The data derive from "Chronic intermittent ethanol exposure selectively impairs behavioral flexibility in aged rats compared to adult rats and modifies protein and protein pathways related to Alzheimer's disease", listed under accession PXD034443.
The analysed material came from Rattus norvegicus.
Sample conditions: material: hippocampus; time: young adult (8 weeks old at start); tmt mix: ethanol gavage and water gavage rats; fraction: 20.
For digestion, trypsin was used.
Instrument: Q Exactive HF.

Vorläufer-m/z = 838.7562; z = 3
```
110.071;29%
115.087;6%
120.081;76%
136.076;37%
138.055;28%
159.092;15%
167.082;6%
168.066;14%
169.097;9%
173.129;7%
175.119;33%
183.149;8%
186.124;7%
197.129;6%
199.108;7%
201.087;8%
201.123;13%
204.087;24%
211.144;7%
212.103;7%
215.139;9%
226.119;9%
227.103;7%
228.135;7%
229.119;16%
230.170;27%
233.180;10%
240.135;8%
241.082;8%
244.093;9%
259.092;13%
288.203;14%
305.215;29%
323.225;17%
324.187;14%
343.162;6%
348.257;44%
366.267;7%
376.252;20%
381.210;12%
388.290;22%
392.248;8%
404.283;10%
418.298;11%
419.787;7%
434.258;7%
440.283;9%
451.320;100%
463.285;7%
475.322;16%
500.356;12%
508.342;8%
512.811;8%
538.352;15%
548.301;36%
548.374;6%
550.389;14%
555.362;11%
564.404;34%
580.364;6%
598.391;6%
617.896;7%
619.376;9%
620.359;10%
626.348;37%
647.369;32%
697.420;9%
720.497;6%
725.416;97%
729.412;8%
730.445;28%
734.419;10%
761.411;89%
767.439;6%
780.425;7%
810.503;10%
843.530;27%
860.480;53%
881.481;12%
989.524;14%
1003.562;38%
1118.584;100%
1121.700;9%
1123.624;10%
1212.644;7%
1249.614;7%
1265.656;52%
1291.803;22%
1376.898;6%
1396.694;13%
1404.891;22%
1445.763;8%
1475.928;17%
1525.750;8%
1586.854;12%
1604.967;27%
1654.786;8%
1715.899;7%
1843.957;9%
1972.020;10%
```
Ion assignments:
  120.081 immonium F
  175.119 y(1)
  288.203 y(2)
  305.215 tag ion
  343.162 int(NVE)
  434.258 b(1)
  500.356 y(4)
  548.301 b(2)
  619.376 a(3)
  647.369 b(3)
  730.445 y(6)
  761.411 b(4)
  843.530 y(7)
  860.480 b(5)
  989.524 b(6)
  1003.562 y(8)
  1249.614 b(8)
  1265.656 y(10)
  1525.750 y(12)
  1654.786 y(13)
Ranking:
#1 [TMTpro]-ENVNVEEMFN[Deamidated]C[Carbamidomethyl]ITELVLR (confidence 99%)
Mods: a TMTpro tag on the N-terminus, deamidation on N10 and carbamidomethylation on C11
Elemental formula: C102[13C]7H177N25[15N]2O36S2
Matched intensity: 31%
Cleavages seen: 13 of 17
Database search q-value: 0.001
Protein match: Ras-related protein Rab-35 (Rab35, Q5U316)
Position in protein: 153-170
Neutral mass: 2513.247 Da